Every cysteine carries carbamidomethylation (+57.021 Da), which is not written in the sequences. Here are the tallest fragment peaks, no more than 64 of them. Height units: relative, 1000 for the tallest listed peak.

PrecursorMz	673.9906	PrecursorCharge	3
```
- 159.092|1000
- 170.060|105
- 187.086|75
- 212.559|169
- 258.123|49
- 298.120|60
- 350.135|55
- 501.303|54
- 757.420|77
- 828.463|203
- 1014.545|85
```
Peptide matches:
- AAWQESFDAWAAANPEKK (possible, 60%)
Observed mass: 2018.950 Da
Peak assignments:
```
- 159.092|1000 imm W
- 170.060|105 ?
- 187.086|75 ?
- 212.559|169 ?
- 258.123|49 int AW
- 298.120|60 ?
- 350.135|55 int SFD
- 501.303|54 y4
- 757.420|77 y7
- 828.463|203 y8
- 1014.545|85 y9
```

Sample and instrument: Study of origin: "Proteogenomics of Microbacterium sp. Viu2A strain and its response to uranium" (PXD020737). Sample source (organism): Microbacterium sp. Experimental condition: strain: Viu2A. Enzyme used for proteolysis: trypsin. The instrument used was Q Exactive HF.